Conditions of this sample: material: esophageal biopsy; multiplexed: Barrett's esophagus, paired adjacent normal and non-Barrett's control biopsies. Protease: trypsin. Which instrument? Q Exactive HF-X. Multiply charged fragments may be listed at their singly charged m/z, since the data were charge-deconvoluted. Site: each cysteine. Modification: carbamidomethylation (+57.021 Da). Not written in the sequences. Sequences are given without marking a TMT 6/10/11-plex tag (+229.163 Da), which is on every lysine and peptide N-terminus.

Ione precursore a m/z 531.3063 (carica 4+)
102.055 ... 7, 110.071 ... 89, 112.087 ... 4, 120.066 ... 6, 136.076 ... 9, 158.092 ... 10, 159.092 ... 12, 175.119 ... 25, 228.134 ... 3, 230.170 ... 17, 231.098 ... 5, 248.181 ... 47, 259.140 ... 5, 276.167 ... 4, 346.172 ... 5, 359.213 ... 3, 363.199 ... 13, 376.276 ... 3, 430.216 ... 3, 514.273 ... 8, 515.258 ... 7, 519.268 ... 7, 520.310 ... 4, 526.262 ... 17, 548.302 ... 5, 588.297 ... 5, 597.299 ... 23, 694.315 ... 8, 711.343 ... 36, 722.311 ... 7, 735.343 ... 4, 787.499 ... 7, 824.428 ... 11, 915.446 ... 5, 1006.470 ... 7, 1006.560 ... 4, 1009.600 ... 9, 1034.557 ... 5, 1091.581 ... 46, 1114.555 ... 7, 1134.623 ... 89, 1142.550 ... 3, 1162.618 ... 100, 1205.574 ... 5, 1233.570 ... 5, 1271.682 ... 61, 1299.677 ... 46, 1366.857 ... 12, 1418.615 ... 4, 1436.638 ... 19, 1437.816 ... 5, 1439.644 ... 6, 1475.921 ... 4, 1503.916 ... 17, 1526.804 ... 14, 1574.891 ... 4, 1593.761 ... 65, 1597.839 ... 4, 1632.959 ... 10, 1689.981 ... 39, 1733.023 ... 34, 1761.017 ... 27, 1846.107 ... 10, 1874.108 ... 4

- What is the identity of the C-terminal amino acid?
  Residue: threonine (T).

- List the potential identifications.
  AAVGRPLDKHEGALET
Confidence: 0.99
Runners-up: -

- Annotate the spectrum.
  y1-H2O at 102.055 | Imm-H at 110.071 | Imm-R-NH3 at 112.087 | y1 at 120.066 | AVG internal at 228.134 | intact tag at 230.170 | y2-H2O at 231.098 | y8-H2O^2 at 548.302 | b8 at 1009.600 | b9 at 1366.857 | a10 at 1475.921 | b10 at 1503.916 | b11 at 1632.959 | b12 at 1689.981 | a13 at 1733.023 | b13 at 1761.017 | a14 at 1846.107 | b14 at 1874.108

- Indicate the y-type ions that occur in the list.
  y1.